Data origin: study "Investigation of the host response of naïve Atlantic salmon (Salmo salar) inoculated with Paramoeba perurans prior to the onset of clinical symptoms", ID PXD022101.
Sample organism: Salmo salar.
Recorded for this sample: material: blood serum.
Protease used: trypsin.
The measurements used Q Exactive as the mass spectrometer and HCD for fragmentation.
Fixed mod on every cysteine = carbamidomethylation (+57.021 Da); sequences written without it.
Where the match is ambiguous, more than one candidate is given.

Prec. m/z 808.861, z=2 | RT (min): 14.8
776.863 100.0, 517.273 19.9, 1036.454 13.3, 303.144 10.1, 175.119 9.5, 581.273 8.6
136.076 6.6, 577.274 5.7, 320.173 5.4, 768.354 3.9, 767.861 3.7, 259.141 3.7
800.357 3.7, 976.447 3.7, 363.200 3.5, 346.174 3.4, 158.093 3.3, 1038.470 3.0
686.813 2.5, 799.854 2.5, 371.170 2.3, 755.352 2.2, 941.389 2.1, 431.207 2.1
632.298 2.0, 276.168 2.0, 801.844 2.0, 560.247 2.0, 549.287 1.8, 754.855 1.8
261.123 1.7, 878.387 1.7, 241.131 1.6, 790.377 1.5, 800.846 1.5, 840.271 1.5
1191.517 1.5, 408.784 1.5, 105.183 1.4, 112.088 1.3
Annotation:
imm R-17: 112.088
imm Y: 136.076
y1-17: 158.093
y1: 175.119
y2-17: 259.141
y2: 276.168
b2-17: 303.144
b2: 320.173
y3-17: 346.174
y3: 363.200
b3-17: 431.207
y5-64: 517.273
b4-17: 560.247
b4: 577.274
y5: 581.273
y6-64: 632.298
prec-64^2: 776.863
prec-18^2: 799.854
prec-17^2: 800.357
y8: 941.389
b8: 1036.454
Rank 1: YRQEVNMDAM[Oxidation]STR (confidence 0.99)
Elemental formula: C64H105N21O24S2
Calculated monoisotopic mass: 1615.7083 Da
Cleavages seen: 7 of 12
Neutral mass: 1615.707 Da